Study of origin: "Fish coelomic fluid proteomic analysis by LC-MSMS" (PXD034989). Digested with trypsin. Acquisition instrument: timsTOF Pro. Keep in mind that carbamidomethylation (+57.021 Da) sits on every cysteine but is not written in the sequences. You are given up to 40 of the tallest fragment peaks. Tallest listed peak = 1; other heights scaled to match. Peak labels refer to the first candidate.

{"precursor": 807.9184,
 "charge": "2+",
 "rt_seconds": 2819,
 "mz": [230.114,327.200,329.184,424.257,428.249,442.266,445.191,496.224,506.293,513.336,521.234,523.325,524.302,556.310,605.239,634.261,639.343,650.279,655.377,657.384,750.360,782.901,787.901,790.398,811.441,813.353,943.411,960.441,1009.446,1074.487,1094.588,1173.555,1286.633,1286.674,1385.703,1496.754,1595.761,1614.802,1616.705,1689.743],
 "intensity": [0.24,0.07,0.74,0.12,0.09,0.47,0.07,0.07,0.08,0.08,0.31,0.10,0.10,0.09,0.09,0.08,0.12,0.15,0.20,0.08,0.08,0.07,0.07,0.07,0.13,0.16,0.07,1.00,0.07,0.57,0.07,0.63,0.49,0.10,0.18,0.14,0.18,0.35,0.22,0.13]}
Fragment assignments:
| m/z | ion |
|---|---|
| 521.234 | y4 |
| 650.279 | y5 +E |
| 960.441 | y8 +PNV |
| 1074.487 | y9 +N |
| 1173.555 | y10 +V |
| 1286.633 | y11 +L |
| 1385.703 | y12 +V |
| 230.114 | b2 +TQ |
| 329.184 | b3 +V |
| 442.266 | b4 +L |
| 655.377 | b6 +VN |
| 1094.588 | b10 |
| 943.411 | y8-NH3 |
| 1496.754 | y13-NH3 |
| 424.257 | b4-H2O |
| 523.325 | b5-H2O |
| 524.302 | b5-NH3 |
| 1614.802 | p |
| 327.200 | int LVN |
Match: TQVLVNPNVECVDK (prob. 90%)
Modifications: only the fixed ones; Calculated mass: 1613.8083 Da; Backbone bonds with an ion: 7 of 13; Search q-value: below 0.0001; Residues the ladder does not order: T1-Q2, P7-V9, C11-K14